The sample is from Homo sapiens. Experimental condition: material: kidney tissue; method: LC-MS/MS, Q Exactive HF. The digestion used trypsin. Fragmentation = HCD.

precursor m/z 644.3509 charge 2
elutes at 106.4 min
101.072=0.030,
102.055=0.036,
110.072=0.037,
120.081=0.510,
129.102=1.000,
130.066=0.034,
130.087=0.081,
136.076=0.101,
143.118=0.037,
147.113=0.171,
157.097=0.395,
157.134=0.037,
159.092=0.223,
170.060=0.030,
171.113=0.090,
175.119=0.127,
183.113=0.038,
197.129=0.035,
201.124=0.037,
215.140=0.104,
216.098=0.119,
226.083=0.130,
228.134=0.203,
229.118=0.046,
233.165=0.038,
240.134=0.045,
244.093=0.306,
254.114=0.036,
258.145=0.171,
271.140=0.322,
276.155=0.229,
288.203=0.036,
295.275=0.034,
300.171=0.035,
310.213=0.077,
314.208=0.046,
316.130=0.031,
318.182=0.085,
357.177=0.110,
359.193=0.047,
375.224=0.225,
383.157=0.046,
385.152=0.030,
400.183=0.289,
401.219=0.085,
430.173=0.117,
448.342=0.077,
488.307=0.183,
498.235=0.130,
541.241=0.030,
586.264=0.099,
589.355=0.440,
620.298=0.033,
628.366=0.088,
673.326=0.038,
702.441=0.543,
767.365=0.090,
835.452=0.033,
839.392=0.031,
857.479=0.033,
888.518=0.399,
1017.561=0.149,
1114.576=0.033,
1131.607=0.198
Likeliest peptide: (+43.01)-INEWLTLVEK
P(correct): 99%
Mods: carbamylation on the N-terminus
Formula: C59H94N14O18
Theoretical neutral mass: 1286.6871 Da
Error: +0.2 ppm
Intensity explained: 73%
Protein: Cytoplasmic dynein 1 heavy chain 1 (DYNC1H1, Q14204)
Protein positions: 1698-1707
Taxon: Homo sapiens
Order not shown by the fragments: none
Fragment assignments: immonium E (102.055), a1 (129.102), y1-NH3 (130.087), y1 (147.113), b1 (157.097), immonium W (159.092), internal-LT-H2O (197.129), internal-VE-CO (201.124), internal-LT (215.140), internal-NE-CO (216.098), internal-NE-H2O (226.083), internal-VE (229.118), internal-NE (244.093), b2-NH3 (254.114), y2-H2O (258.145), b2 (271.140), y2 (276.155), internal-WL (300.171), internal-TLV (314.208), internal-EW (316.130), y3 (375.224), b3-NH3 (383.157), b3 (400.183), internal-WLT (401.219), internal-NEW (430.173), y4 (488.307), b4 (586.264), y5 (589.355), y6 (702.441), y7 (888.518), y8 (1017.561), y9-NH3 (1114.576), y9 (1131.607)